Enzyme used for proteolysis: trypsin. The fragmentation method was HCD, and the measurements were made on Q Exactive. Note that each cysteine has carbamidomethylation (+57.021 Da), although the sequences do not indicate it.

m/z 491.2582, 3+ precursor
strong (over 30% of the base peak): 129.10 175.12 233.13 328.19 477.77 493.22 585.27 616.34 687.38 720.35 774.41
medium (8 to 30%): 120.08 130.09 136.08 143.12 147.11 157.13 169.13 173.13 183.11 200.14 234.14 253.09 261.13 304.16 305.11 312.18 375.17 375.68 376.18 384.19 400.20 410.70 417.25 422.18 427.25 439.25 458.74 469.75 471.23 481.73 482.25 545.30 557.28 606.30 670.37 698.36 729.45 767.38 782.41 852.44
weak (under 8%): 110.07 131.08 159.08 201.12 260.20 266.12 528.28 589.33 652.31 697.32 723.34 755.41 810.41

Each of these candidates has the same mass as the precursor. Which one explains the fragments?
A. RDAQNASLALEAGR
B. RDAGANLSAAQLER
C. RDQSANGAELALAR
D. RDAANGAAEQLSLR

RDAGANLSAAQLER (B). How many b and y ions does each candidate match? 5 for A, 11 for B, 2 for C and 2 for D.

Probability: 99%
Fragment matches:
585.27,b6
687.38,y6
774.41,y7
616.34,y5
175.12,y1
545.30,y4
471.23,b5
417.25,y3
698.36,b7
670.37,a7
384.19,b8-18^2
400.20,b4
767.38,b8-18
304.16,y2
557.28,a6
528.28,y4-17